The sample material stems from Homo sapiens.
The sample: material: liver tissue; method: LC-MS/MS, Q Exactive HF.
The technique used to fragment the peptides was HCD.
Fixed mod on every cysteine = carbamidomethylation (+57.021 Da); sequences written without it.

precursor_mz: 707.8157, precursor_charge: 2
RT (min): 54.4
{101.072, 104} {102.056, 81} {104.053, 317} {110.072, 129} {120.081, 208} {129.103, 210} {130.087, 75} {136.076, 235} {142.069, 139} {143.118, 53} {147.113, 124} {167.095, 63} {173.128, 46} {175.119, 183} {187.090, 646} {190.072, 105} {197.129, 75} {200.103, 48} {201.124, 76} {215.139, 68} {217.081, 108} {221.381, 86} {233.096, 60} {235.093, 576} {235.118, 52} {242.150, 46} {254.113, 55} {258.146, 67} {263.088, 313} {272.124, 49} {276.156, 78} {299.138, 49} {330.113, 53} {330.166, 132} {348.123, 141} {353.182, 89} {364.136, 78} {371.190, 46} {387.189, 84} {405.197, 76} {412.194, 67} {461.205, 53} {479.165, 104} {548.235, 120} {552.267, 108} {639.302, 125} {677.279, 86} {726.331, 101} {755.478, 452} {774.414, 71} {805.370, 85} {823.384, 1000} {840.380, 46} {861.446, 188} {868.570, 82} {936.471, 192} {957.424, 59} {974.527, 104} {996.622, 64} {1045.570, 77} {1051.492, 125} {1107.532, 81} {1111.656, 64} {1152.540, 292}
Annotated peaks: 147.113 (y1); 276.156 (y2); 405.197 (y3); 552.267 (y4); 639.302 (y5); 726.331 (y6); 823.384 (y7); 412.194 (y7^2); 936.471 (y8); 1051.492 (y9); 1152.540 (y10); 263.088 (b2); 364.136 (b3); 479.165 (b4); 129.103 (y1-H2O); 130.087 (y1-NH3); 258.146 (y2-H2O); 387.189 (y3-H2O); 805.370 (y7-H2O); 235.093 (a2); 217.081 (TD internal); 233.096 (MT internal); 254.113 (PSS-H2O internal); 272.124 (PSS internal); 330.113 (MTD-H2O internal); 330.166 (TDL internal); 348.123 (MTD internal); 461.205 (MTDL internal); 548.235 (PSSFE internal); 677.279 (PSSFEE internal); 102.056 (imm E); 104.053 (imm M); 120.081 (imm F)
Candidate: MMTDLPSSFEEK - 99%
Mods: none
Matched intensity: 60%
From protein: Sterol carrier protein 2 (SCP2, P22307)
Position in protein: 259-270
Protein's organism: Homo sapiens
Precursor neutral mass: 1413.617 Da